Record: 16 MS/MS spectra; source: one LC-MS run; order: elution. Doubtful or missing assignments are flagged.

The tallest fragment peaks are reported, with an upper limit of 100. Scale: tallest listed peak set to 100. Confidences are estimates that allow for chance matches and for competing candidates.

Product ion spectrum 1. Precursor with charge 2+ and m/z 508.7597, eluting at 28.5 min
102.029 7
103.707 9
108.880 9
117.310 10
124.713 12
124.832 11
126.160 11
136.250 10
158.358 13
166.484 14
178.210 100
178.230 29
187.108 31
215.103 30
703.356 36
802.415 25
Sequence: DVVGDK[+114.0429]NR (prob. 90%)
Taxon: Homo sapiens
Identified fragments: 703.356 y5, 802.415 y6, 215.103 b2, 187.108 a2

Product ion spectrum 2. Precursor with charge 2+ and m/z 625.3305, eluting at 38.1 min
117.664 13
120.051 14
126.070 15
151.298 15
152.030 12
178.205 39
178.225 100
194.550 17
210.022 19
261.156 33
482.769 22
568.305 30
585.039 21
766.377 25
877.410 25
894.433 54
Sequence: K[+114.0429]LQEYNVGGK (prob. 90%)
Taxon: Homo sapiens
Identified fragments: 261.156 y3, 766.377 y7, 894.433 y8, 877.410 y8-NH3

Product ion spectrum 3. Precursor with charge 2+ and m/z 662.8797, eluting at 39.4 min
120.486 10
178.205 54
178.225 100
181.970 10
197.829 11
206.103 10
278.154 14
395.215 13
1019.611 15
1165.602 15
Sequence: RHTPLSK[+114.0429]LMK (prob. 60%)
Identified fragments: 278.154 y2, 395.215 b3

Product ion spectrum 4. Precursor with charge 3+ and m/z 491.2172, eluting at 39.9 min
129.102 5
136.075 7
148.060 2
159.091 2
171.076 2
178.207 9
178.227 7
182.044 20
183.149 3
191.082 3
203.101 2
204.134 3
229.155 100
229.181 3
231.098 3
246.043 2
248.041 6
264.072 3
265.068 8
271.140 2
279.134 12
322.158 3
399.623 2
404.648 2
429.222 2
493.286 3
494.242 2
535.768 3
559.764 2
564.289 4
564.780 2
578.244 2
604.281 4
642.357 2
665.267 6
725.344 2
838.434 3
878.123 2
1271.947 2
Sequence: QAAGM[+15.9949]SQETFEEK (prob. 60%)
Identified fragments: 203.101 y3(2+), 271.140 b3, 129.102 y1-H2O

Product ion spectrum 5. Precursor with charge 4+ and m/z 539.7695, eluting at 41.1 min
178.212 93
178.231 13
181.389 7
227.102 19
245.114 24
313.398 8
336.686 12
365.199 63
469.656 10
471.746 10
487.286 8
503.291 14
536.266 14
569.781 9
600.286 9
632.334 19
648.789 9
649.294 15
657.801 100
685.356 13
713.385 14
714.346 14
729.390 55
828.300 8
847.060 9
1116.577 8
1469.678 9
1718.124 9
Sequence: KETKPEPMEEDLPENK[+114.0429]K (prob. 85%); KETKPEPMEEDLPENKK[+114.0429] (prob. 5%)
Taxon: Homo sapiens
Identified fragments for the leading candidate: 503.291 y3, 632.334 y4, 729.390 y5, 365.199 y5(2+), 487.286 b4, 713.385 b6, 600.286 b10(2+), 657.801 b11(2+), 714.346 b12(2+), 648.789 b11-H2O(2+), 649.294 b11-NH3(2+), 227.102 int PE

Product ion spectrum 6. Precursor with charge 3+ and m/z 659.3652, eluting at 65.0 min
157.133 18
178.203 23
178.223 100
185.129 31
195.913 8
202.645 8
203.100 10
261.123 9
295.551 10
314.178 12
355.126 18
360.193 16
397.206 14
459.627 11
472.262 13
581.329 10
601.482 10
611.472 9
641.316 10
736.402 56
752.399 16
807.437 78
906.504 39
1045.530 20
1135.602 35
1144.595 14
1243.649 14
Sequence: LAETLAK[+114.0429]TQVAGGQLSFK (prob. 90%)
Taxon: Homo sapiens
Identified fragments: 736.402 y7, 807.437 y8, 906.504 y9, 1135.602 y11, 185.129 b2, 360.193 y7-NH3(2+), 397.206 b4-H2O, 581.329 b6-H2O, 157.133 a2

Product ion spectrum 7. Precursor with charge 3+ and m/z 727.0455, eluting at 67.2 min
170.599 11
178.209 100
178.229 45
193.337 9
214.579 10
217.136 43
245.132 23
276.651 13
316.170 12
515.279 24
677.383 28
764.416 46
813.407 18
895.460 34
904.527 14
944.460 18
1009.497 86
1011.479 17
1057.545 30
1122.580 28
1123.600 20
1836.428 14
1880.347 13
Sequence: MLAQK[+114.0429]SGNIINMSSVASSVK (prob. 90%)
Taxon: Homo sapiens
Identified fragments: 677.383 y7, 764.416 y8, 895.460 y9, 1009.497 y10, 1122.580 y11, 245.132 b2, 316.170 b3, 944.460 b8, 1057.545 b9, 217.136 a2

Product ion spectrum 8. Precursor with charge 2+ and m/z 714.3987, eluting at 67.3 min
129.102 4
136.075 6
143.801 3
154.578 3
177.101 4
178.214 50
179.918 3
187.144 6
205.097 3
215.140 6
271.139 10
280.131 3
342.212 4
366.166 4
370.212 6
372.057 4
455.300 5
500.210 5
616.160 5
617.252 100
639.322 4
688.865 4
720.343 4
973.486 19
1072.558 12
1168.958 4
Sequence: LK[+114.0429]VPEWVDTVK (prob. 60%)
Identified fragments: 973.486 y8, 1072.558 y9, 455.300 b3, 129.102 y1-H2O

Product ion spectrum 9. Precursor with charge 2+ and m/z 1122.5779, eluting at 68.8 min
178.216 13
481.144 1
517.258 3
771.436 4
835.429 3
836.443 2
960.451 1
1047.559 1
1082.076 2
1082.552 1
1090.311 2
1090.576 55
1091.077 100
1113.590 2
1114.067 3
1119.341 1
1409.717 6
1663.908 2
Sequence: VTC[+57.0215]RPPK[+114.0429]EVIDM[+15.9949]ELSALR (prob. 60%)
Identified fragments: 835.429 y7, 517.258 b4, 1082.552 b8, 1409.717 b11, 771.436 y7-CH4SO, 1663.908 y14-CH4SO, 1090.576 precursor-CH4SO(2+), 1113.590 precursor-H2O(2+), 1114.067 precursor-NH3(2+), 1091.077 precursor-CH4SO(2+) M+1

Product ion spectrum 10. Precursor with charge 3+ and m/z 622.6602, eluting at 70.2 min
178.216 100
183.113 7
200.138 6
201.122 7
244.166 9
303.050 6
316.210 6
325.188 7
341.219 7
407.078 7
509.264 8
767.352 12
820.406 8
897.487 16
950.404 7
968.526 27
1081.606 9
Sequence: QVLEGEEIAYK[+114.0429]FTPK (prob. 90%)
Taxon: Homo sapiens
Identified fragments: 244.166 y2, 897.487 y6, 968.526 y7, 1081.606 y8, 341.219 b3, 767.352 b7-H2O, 200.138 a2

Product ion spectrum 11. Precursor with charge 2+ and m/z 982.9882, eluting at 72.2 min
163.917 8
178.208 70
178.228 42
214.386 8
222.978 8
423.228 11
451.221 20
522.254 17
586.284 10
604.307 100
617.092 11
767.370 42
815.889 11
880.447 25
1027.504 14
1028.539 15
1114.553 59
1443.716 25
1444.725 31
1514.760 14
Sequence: [-17.0265]-QEPIASK[+114.0429]SFLYPGSSTR (prob. 90%)
Taxon: Homo sapiens
Identified fragments: 604.307 y6, 767.370 y7, 880.447 y8, 1027.504 y9, 1114.553 y10, 1443.716 y12, 1514.760 y13, 451.221 b4, 522.254 b5, 586.284 y6-H2O, 1444.725 y12 M+1

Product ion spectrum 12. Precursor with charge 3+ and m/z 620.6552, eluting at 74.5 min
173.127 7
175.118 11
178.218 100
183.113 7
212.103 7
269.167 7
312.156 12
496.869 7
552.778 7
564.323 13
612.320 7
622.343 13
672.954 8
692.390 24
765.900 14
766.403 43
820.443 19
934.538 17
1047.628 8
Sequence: LSEPEEELLQQFK[+114.0429]R (prob. 90%)
Taxon: Homo sapiens
Identified fragments: 175.118 y1, 564.323 y3, 692.390 y4, 820.443 y5, 765.900 y11(2+), 183.113 b2-H2O, 312.156 b3-H2O, 173.127 a2

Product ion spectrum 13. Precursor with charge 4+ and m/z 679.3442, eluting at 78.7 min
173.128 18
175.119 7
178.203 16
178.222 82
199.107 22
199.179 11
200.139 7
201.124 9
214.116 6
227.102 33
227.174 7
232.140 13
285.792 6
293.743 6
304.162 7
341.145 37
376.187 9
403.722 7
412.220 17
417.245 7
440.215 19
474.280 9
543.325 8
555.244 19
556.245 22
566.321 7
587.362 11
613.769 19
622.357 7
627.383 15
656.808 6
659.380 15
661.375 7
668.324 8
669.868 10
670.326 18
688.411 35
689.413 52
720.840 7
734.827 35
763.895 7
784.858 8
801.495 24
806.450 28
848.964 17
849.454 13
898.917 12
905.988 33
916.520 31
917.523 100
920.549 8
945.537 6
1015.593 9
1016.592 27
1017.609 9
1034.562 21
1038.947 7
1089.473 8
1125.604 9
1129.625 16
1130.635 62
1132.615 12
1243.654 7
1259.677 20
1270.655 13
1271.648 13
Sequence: NTHATTHNAYDLEVIDIFK[+114.0429]IER (prob. 90%)
Taxon: Homo sapiens
Identified fragments: 175.119 y1, 304.162 y2, 417.245 y3, 659.380 y4, 806.450 y5, 403.722 y5(2+), 1034.562 y7, 556.245 b10(2+), 613.769 b11(2+), 734.827 b13(2+), 1129.625 y8-H2O, 1130.635 y8-NH3, 376.187 int DIF

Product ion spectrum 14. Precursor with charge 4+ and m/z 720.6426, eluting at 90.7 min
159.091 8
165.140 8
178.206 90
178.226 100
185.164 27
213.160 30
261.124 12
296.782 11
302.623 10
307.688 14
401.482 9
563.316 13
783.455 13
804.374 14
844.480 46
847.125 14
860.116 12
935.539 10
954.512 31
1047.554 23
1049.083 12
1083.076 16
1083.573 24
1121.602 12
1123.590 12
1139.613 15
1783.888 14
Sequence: IVEPYIAWGYPNLK[+114.0429]SVNELIYKR (prob. 50%); IVEPYIAWGYPNLKSVNELIYK[+114.0429]R (prob. 40%)
Taxon: Homo sapiens
Identified fragments for the leading candidate: 935.539 y7, 844.480 y13(2+), 563.316 y13(3+), 954.512 y15(2+), 1047.554 y16(2+), 1083.076 y17(2+), 1139.613 y18(2+), 213.160 b2, 185.164 a2, 159.091 W immonium, 1083.573 y17(2+) M+1

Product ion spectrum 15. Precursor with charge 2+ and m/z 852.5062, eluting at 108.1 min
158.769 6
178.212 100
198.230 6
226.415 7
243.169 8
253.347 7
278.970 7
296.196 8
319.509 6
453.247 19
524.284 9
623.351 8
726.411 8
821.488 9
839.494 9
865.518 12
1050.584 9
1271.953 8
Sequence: QLK[+114.0429]LEIYADLKKK (prob. 60%)
Identified fragments: 865.518 y7, 726.411 b5, 839.494 b6, 821.488 b6-H2O

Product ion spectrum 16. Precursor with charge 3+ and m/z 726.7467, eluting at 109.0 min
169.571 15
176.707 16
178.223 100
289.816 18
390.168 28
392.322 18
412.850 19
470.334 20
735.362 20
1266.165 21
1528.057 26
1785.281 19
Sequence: M[+15.9949]LEILEGK[+114.0429]GLSFLFPLLK (prob. 60%)
Identified fragments: 470.334 y4, 390.168 b3

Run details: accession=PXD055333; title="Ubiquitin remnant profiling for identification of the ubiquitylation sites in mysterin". The sample material stems from Homo sapiens. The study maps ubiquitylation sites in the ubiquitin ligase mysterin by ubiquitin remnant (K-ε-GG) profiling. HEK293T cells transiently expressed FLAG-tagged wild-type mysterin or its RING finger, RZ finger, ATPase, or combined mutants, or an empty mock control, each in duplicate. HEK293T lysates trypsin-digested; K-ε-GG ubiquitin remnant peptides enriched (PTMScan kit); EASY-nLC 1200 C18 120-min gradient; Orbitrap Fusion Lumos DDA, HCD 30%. Sample details: strain: HEK293T; material: cells; genotype: mysterin wild type overexpression; extract: K-ε-GG ubiquitin remnant peptide enrichment. For digestion, trypsin was used. MS2 spectra: HCD, acquired on Orbitrap Fusion Lumos.